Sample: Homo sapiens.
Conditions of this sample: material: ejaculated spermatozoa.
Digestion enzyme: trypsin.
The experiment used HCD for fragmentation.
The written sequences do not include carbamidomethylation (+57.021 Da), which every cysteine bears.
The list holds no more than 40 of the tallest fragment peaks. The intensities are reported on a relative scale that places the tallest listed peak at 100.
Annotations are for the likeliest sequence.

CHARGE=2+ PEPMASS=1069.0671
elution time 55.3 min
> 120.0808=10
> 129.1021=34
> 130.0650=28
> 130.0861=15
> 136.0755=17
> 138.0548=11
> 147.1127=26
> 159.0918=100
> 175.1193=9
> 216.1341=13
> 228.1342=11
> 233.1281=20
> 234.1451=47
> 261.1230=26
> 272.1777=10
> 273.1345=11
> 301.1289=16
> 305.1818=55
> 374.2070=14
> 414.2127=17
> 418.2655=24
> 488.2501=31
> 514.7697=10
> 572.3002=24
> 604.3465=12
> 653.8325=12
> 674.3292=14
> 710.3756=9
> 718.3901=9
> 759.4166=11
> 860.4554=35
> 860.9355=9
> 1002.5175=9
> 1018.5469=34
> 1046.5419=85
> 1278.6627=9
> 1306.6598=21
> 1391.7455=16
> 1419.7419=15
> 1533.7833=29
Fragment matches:
y(1) 147.11
y(2) 234.15
y(3) 305.18
y(4) 418.27
y(5) 604.35
y(6) 718.39
b(7) 759.42
b(8) 860.46
b(9) 1046.54
b(10)++ 572.30
b(11) 1306.66
b(11)++ 653.83
b(12) 1419.74
b(12)++ 710.38
b(13) 1533.78
y(1)-H2O 129.10
y(1)-NH3 130.09
y(2)-H2O 216.13
b(9)-H2O++ 514.77
a(9) 1018.55
a(11) 1278.66
a(12) 1391.75
int(LN) 228.13
int(PY-CO) 233.13
int(PY) 261.12
int(NW-CO) 273.13
int(NW) 301.13
int(PYL) 374.21
int(LNW) 414.21
int(PYLN) 488.25
int(PYLNW) 674.33
immonium Y 136.08
immonium W 159.09
Best hit: RPGIYTATWPYLNWIASK - very strong
PTMs: none; Formula: C103H149N25O25; Matched intensity: 90%; Cleavages seen: 11 of 17; From protein: Acrosin (ACR, P10323); Stretches of unproven order: R1-A7